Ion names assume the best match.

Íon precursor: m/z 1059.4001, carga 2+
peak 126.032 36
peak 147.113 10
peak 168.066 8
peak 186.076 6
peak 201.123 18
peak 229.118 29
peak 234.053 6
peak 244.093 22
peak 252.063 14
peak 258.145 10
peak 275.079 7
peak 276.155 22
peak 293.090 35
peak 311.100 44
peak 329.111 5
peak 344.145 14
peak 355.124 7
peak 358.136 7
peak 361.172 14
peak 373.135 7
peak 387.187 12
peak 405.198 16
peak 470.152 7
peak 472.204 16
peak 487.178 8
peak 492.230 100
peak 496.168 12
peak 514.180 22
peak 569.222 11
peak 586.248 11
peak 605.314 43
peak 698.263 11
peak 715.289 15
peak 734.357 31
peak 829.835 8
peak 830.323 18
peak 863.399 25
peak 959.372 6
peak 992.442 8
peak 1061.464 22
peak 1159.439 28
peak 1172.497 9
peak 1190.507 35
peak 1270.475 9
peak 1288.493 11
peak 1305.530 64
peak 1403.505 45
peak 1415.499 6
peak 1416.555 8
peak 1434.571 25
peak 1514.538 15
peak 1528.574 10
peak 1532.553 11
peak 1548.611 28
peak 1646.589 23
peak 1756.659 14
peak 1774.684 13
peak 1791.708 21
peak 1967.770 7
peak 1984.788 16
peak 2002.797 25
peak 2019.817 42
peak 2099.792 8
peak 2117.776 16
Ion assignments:
  147.113 y1
  276.155 y2
  405.198 y3
  492.230 y4
  605.314 y5
  734.357 y6
  863.399 y7
  992.442 y8
  1159.439 y9
  1288.493 y10
  1403.505 y11
  1532.553 y12
  1646.589 y13
  229.118 b2
  344.145 b3
  472.204 b4
  586.248 b5
  715.289 b6
  830.323 b7
  258.145 y2-H2O
  387.187 y3-H2O
  1061.464 y9-H3PO4
  1190.507 y10-H3PO4
  1270.475 y10-H2O
  1305.530 y11-H3PO4
  1434.571 y12-H3PO4
  1514.538 y12-H2O
  1548.611 y13-H3PO4
  1791.708 y15-H3PO4
  569.222 b5-NH3
  698.263 b6-NH3
  1415.499 b12-H3PO4
  201.123 a2
  244.093 int. DQ
  355.124 int. EDQ-H2O
  358.136 int. DQN
  373.135 int. EDQ
  487.178 int. EDQN
Peptide: VEDQNEDES(+79.97)EEELSEEK
Conf.: high, 99%
Monoisotopic mass: 2116.7845 Da
Intensity explained: 67%
Backbone bonds with an ion: 15 of 16
Protein: TLC domain-containing protein (A0A913WYS6)
Position in protein: 352-368
Species: Exaiptasia diaphana
Observed mass: 2116.786 Da

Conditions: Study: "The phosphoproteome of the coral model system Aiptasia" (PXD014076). The biological source of the sample is Exaiptasia diaphana. Protein digestion was performed with trypsin. The peak lists were processed by MaxQuant, which moves fragments of known charge to their 1+ m/z.